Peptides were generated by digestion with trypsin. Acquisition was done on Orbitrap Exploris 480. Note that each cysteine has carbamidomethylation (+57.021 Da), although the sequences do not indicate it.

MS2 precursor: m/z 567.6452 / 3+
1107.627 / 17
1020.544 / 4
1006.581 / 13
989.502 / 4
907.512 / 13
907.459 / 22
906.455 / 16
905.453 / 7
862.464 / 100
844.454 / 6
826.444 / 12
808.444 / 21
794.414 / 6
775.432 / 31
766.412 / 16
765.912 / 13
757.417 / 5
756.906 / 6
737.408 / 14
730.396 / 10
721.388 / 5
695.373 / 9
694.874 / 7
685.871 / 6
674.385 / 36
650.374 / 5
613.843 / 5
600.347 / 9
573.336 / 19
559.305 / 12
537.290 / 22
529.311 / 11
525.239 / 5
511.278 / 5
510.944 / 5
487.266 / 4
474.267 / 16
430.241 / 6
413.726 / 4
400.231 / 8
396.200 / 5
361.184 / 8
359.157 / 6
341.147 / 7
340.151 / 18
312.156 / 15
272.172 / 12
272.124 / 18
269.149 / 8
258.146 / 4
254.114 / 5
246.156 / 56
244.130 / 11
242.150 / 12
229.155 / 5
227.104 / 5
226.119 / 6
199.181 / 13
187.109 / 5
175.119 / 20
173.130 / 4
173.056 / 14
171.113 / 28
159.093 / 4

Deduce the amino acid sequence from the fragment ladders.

In neutral form, the 3+ precursor at m/z 567.6452 has a mass of 1699.914 Da.

y ladder (C-terminus first), start = water + proton (19.018):
y1 175.119: +156.101 = R
y2 272.172: +97.053 = P
y3 400.231: +128.059 = Q
y4 537.290: +137.059 = H
y5 650.374: +113.084 = L/I
y6 737.408: +87.034 = S
y7 808.444: +71.036 = A
y8 907.512: +99.068 = V
y9 1006.581: +99.069 = V
y10 1107.627: +101.046 = T
Between the last y ion and the whole peptide (MH+): 593.29 = an unread stretch

For the b series, read from the N-terminus and start from a proton (1.007):
b2 171.113: +170.106 = maybe A + V, or G + L/I; order not shown
b3 242.150: +71.037 = A
b ion 794.414: +552.264 = an unread stretch

The complement of y 1107.627 lies 352.15 from b 242.150: an unread stretch

Together the steps give {170.106}A{352.15}TVVASLHQPR, with each open stretch written as its mass. L = Leu or Ile.

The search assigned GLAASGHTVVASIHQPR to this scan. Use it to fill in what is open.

170.106: GL, 170.106 by calculation
352.15: ASGH, 352.150 by calculation
Whole peptide: calculated 1699.912 Da, measured 1699.914.

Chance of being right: 0.99
Marked peaks: [(171.113, "b2"), (175.119, "y1"), (242.150, "b3"), (258.146, "VAS internal"), (269.149, "y4++"), (272.172, "y2"), (400.231, "y3"), (487.266, "y14+++"), (510.944, "y15+++"), (511.278, "y15+++ iso1"), (537.290, "y4"), (613.843, "y11-H2O++"), (650.374, "y5"), (685.871, "y13-H2O++"), (694.874, "y13++"), (695.373, "y13++ iso1"), (721.388, "y14-H2O++"), (730.396, "y14++"), (737.408, "y6"), (756.906, "y15-H2O++"), (765.912, "y15++"), (766.412, "y15++ iso1"), (794.414, "b9"), (808.444, "y7"), (907.512, "y8"), (1006.581, "y9"), (1107.627, "y10")]
Likely interfering peptide: DGVSTTVIDAR, 2+, precursor 567.29. Ions: b2 173.056, y2 246.156, b3 272.124, b4 359.157, y3 361.184, y4 474.267, y5 573.336, y6 674.385, y7 775.432, y8 862.464